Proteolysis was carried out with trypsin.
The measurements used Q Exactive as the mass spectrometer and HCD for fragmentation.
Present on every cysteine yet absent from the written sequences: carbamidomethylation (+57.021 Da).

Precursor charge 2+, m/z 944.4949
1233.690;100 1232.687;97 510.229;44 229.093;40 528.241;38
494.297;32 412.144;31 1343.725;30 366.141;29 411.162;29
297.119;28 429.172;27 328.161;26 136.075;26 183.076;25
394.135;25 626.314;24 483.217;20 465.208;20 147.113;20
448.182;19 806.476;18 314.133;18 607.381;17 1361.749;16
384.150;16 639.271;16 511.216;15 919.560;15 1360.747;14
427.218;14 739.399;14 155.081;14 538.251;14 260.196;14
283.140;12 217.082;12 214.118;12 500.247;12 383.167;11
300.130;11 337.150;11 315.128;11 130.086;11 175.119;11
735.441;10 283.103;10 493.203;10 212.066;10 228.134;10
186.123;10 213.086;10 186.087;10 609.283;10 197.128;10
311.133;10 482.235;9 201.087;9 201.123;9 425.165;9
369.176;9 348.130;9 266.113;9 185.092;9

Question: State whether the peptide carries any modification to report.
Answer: Modifications to report: none.

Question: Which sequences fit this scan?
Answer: EANNVQPSEIAQISFLK
Certainty: near certain, 99%
Could also be: none

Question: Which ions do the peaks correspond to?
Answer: 147.113 (y1) | 260.196 (y2) | 494.297 (y4) | 607.381 (y5) | 735.441 (y6) | 806.476 (y7) | 919.560 (y8) | 1232.687 (y11) | 1360.747 (y12) | 201.087 (b2) | 315.128 (b3) | 429.172 (b4) | 528.241 (b5) | 130.086 (y1-NH3) | 1343.725 (y12-NH3) | 183.076 (b2-H2O) | 297.119 (b3-H2O) | 411.162 (b4-H2O) | 412.144 (b4-NH3) | 510.229 (b5-H2O) | 511.216 (b5-NH3) | 639.271 (b6-NH3) | 500.247 (a5) | 185.092 (int. PS) | 186.087 (int. AN) | 186.123 (int. NV-CO) | 201.123 (int. IS) | 214.118 (int. NV) | 217.082 (int. SE) | 228.134 (int. VQ) | 229.093 (int. NN) | 300.130 (int. ANN) | 314.133 (int. PSE) | 328.161 (int. NNV) | 427.218 (int. PSEI) | 626.314 (int. PSEIAQ) | 1233.690 (y11 iso1) | 1361.749 (y12 iso1)

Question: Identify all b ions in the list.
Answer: b2, b3, b4 and b5.

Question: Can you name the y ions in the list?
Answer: y1, y2, y4, y5, y6, y7, y8, y11 and y12.

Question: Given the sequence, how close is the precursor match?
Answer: Error in ppm: +0.8 (calculated m/z 944.4942).

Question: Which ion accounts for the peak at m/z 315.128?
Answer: m/z 315.128 corresponds to b3, i.e. the first 3 residues (EAN), charge 1+.